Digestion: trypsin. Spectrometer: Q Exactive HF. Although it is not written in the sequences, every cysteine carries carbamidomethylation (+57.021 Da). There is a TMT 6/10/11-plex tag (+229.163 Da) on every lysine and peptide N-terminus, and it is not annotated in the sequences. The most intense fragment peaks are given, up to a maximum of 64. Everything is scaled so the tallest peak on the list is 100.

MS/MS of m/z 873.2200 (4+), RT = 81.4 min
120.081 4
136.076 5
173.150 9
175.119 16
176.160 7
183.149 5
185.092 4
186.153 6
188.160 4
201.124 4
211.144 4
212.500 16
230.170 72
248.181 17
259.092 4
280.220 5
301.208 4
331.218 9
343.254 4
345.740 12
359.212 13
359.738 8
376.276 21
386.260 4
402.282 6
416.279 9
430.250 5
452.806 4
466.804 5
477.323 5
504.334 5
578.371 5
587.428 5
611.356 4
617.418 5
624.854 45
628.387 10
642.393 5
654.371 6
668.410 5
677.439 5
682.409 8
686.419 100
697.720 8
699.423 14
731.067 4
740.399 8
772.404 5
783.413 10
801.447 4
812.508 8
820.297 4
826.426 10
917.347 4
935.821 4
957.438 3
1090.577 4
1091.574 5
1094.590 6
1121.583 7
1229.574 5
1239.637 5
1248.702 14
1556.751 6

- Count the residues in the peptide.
  Peptide length = 25 residues.

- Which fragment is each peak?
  {"175.12": "y1 +R", "686.42": "y6", "801.45": "y7 +D", "1121.58": "y17++", "587.43": "b1 +K", "359.74": "b2++ +M", "416.28": "b3++ +L", "466.80": "b4++ +T", "1248.70": "b8", "624.85": "b8++", "611.36": "b11+++ +PKE", "654.37": "b12+++ +E", "740.40": "b14+++ +EE", "783.41": "b15+++ +E", "826.43": "b16+++ +E", "668.41": "y6-H2O", "183.15": "PL-CO internal", "201.12": "TV internal", "211.14": "PL internal", "259.09": "EE internal", "230.17": "intact tag"}

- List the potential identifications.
  KMLTGSGDPKEEEEEELVDPLTTVR (0.99)

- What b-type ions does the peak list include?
  b1, b2, b3, b4, b8, b11, b12, b14, b15 and b16.

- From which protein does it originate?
  Cytochrome b-c1 complex subunit 6, mitochondrial (Uqcrh, P99028), residues 8 to 32.

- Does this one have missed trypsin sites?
  The number of missed sites is 2: after K1 and K10.